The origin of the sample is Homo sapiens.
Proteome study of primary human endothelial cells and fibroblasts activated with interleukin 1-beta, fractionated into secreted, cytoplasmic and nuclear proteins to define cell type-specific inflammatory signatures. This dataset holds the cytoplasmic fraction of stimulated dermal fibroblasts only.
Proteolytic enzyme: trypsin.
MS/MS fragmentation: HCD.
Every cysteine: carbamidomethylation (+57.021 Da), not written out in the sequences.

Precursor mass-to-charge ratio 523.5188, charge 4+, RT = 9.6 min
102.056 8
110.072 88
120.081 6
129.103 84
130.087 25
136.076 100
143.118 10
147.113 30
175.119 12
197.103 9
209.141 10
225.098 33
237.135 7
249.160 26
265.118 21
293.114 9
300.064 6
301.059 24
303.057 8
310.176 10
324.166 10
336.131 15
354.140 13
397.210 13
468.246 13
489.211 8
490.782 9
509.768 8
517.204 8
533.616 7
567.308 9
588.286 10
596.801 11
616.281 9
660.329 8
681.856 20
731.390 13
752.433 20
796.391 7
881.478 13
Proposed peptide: IYESHVGISSHEGKVASYK
Confidence: 0.99
Mods: none
Elemental formula: C93H143N25O30
Precursor error: +1.3 ppm
Share of listed intensity explained: 86%
Protein: 1,4-alpha-glucan-branching enzyme (GBE1, Q04446)
Organism: Homo sapiens
Order not fixed by the main ion series: I1-S4, G7-I8, G13-K14
Ion assignments:
- imm(E), 102.056
- imm(H), 110.072
- y1-H2O, 129.103
- y1-NH3, 130.087
- imm(Y), 136.076
- y1, 147.113
- int SH-CO, 197.103
- int HV-CO, 209.141
- int SH, 225.098
- int HV, 237.135
- a2, 249.160
- int YE-CO, 265.118
- int YE, 293.114
- y2, 310.176
- int SHV, 324.166
- int ESH-H2O, 336.131
- int ESH, 354.140
- y3, 397.210
- y4, 468.246
- y9++, 509.768
- int YESH, 517.204
- y15+++, 533.616
- y5, 567.308
- y11-NH3++, 588.286
- y11++, 596.801
- y13++, 681.856
- y14++, 731.390
- y7, 752.433
- y8, 881.478